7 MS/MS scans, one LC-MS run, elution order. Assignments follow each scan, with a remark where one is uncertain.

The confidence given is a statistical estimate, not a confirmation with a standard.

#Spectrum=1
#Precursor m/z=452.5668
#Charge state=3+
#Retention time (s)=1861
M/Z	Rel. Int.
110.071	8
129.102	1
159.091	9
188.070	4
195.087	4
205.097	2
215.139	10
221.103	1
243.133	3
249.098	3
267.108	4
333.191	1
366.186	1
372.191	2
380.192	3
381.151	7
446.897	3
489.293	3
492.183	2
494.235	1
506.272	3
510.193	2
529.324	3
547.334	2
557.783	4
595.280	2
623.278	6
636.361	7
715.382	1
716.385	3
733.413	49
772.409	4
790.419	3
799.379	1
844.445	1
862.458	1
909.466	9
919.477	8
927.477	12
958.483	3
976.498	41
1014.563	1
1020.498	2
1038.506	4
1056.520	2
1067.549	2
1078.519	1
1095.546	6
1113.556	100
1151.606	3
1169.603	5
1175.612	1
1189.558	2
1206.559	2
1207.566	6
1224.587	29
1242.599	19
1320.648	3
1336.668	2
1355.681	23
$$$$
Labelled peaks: 205.097 y1; 333.191 y2; 489.293 y3; 636.361 y4; 733.413 y5; 862.458 y6; 919.477 y7; 976.498 y8; 1113.556 y9; 1242.599 y10; 243.133 b2; 380.192 b3; 494.235 b5; 623.278 b6; 716.385 y5-NH3; 844.445 y6-H2O; 958.483 y8-H2O; 1095.546 y9-H2O; 1224.587 y10-H2O; 215.139 a2; 595.280 a6; 1355.681 p; 195.087 internal-HG; 249.098 internal-EH-H2O; 267.108 internal-EH; 381.151 internal-EHGG; 529.324 internal-PFRK; 110.071 immonium H; 159.091 immonium W
Proposed sequence: IEHGGEPFRKW
Estimated confidence: secure, 99%
Not ruled out: none
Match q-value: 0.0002

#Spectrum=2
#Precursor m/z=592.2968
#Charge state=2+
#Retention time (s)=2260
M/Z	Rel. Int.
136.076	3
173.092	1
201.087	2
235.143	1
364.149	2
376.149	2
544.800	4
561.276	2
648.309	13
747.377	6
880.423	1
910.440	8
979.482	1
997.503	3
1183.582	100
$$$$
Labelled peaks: 880.423 b7; 979.482 b8; 1183.582 p
Proposed sequence: [Gln->pyro-Glu]-QEREPTRVW
Estimated confidence: favoured, 65%
Not ruled out: HEGLYRGPTPG, outside chance, 15%
Another sequence also explains some of the peaks.

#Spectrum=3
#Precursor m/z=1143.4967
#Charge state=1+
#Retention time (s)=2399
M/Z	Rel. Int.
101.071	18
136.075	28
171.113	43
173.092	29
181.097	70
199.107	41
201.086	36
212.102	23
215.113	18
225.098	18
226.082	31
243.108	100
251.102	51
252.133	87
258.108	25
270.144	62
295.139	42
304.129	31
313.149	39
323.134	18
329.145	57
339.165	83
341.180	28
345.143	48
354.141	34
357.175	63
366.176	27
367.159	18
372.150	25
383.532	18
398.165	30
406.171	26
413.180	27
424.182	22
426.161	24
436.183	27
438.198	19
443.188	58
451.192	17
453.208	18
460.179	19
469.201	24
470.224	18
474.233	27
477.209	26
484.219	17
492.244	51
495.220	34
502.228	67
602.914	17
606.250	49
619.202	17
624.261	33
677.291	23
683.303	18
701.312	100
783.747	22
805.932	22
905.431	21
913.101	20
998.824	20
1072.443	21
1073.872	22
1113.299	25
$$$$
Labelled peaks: 345.143 y2; 701.312 y6; 201.086 b2; 329.145 b3; 443.188 b4; 683.303 y6-H2O; 624.261 b6-NH3; 173.092 a2; 101.071 immonium Q; 136.075 immonium Y
Proposed sequence: AEQNPTASYY
Estimated confidence: secure, 98%
Not ruled out: none
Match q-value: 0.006

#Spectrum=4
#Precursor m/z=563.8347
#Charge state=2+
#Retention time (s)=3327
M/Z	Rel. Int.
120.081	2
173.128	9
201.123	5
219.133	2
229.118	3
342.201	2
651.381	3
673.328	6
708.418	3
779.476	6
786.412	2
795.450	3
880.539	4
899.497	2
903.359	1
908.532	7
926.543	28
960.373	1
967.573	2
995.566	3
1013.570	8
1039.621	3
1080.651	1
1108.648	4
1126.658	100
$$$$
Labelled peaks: 219.133 y2; 651.381 y5; 779.476 y6; 926.543 y7; 1039.621 y8; 201.123 b2; 908.532 b7; 995.566 b8; 173.128 a2; 880.539 a7; 967.573 a8; 1126.658 p; 120.081 immonium F
Proposed sequence: SLFKRLYSL
Estimated confidence: secure, 98%
Not ruled out: none
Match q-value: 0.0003
Looks chimeric with: VELLPKNEW, charge 2, m/z 564.31; its peaks: 229.118 b2; 342.201 b3; 673.328 y5; 786.412 y6; 899.497 y7

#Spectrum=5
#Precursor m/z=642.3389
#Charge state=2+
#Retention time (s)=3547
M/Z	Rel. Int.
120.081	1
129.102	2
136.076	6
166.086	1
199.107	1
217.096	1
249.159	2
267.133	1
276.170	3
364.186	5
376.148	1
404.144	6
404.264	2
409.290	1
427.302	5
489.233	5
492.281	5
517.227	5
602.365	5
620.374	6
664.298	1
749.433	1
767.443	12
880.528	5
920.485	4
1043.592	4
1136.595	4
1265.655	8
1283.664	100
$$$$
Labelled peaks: 166.086 y1; 267.133 y2; 364.186 y3; 492.281 y4; 620.374 y5; 767.443 y6; 880.528 y7; 1043.592 y8; 404.144 b3; 517.227 b4; 664.298 b5; 920.485 b7; 602.365 y5-H2O; 749.433 y6-H2O; 376.148 a3; 489.233 a4; 1283.664 p; 404.264 internal-FKK; 120.081 immonium F; 136.076 immonium Y
Proposed sequence: [Gln->pyro-Glu]-QEYIFKKPTF
Estimated confidence: secure, 99%
Not ruled out: none
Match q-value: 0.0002

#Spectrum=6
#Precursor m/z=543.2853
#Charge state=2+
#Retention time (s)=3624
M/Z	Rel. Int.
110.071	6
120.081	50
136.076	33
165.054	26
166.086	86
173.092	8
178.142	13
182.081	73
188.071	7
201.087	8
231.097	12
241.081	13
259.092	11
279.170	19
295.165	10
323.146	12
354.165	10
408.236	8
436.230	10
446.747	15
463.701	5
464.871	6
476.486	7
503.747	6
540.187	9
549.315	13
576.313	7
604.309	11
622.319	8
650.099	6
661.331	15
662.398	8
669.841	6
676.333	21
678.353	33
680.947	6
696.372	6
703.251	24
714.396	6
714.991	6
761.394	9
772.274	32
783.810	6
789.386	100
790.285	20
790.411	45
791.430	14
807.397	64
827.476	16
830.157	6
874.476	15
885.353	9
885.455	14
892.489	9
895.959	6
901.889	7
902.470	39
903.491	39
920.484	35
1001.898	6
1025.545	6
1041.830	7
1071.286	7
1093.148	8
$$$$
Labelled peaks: 166.086 y1; 279.170 y2; 714.396 y6; 827.476 y7; 259.092 b2; 622.319 b5; 807.397 b7; 920.484 b8; 241.081 b2-H2O; 354.165 b3-H2O; 604.309 b5-H2O; 661.331 b6-H2O; 789.386 b7-H2O; 902.470 b8-H2O; 231.097 a2; 892.489 a8; 323.146 internal-HGQ; 436.230 internal-LHGQ; 110.071 immonium H; 120.081 immonium F
Proposed sequence: EELLHGQLF
Estimated confidence: secure, 99%
Not ruled out: none
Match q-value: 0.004

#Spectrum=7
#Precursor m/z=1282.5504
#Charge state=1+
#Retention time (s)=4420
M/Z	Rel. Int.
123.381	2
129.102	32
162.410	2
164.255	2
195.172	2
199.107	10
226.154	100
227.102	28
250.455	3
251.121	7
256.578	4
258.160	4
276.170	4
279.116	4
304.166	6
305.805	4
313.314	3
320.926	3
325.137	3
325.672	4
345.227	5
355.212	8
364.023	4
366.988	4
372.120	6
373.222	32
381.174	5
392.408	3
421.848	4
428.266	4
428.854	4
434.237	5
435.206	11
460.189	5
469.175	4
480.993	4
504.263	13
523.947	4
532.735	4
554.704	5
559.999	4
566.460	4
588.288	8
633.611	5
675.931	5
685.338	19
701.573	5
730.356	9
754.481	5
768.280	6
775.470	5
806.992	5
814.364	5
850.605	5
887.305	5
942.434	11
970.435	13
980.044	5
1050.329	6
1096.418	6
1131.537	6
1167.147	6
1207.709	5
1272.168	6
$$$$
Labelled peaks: 460.189 y3; 588.288 y4; 685.338 y5; 372.120 b3; 469.175 b4; 970.435 b8; 942.434 a8
Proposed sequence: [Gln->pyro-Glu]-QEMPEPKFMY
Estimated confidence: probable, 90%
Not ruled out: none
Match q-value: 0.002

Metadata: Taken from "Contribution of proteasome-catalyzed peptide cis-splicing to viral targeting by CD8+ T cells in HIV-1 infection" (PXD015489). Source organism: Homo sapiens. The study asks whether proteasome-catalyzed peptide cis-splicing generates HLA class I-bound HIV-1 epitopes on infected cells. HLA-I peptides were immunoprecipitated from HIV-1-infected and uninfected human cell lines (C8166 T cells and CD4.221 single HLA allele transfectants) and sequenced de novo by LC-MS/MS to find spliced viral peptides. Sample conditions: strain: C8166; material: T cell line cells; treatment: HIV-1 IIIB infection; extract: HLA class I-bound peptides (W6/32 immunoprecipitation). No digest: the peptides were measured without adding a protease. Instrument used: Orbitrap Fusion Lumos.